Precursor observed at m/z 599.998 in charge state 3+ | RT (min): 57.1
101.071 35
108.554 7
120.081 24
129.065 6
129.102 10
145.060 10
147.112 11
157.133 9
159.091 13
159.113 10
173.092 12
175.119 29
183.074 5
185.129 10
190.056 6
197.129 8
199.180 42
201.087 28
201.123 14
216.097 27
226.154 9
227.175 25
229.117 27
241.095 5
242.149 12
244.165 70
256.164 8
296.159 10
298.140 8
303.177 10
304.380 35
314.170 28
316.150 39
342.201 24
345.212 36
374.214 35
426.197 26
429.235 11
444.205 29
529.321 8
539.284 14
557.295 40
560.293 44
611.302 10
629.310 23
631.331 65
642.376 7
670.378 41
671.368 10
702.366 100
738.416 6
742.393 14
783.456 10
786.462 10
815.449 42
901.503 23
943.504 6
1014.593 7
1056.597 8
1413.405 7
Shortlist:
* EALLSDLLQIAAWAQR, 0.99
Modified residues: none; Elemental formula: C81H132N22O24; Theoretical neutral mass: 1796.9785 Da; Share of listed intensity explained: 48%; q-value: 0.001; Source protein: Uncharacterized protein (PCOR1329_LOCUS29420, A0ABN9SGU8)
Peaks accounted for:
y1: 175.119
y2: 303.177
y3: 374.214
y4: 560.293
y5: 631.331
y6: 702.366
y7: 815.449
y8: 943.504
y9: 1056.597
b2: 201.087
b3: 314.170
b6: 629.310
b7: 742.393
b2-H2O: 183.074
b3-H2O: 296.159
b6-H2O: 611.302
a2: 173.092
internal IAA: 256.164
internal LSD-H2O: 298.140
internal LSD: 316.150
internal DLL: 342.201
internal LLSD: 429.235
Imm-Q: 101.071
Imm-W: 159.091

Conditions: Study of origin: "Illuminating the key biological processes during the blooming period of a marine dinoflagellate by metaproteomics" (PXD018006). Organism: Prorocentrum donghaiense. Sample conditions: material: cells (field phytoplankton); setting: coastal sea, dinoflagellate bloom area; extract: tryptic peptides, high-pH reversed-phase fraction. enzyme=trypsin. The mass spectrometer used was Q Exactive HF, with HCD as the fragmentation method.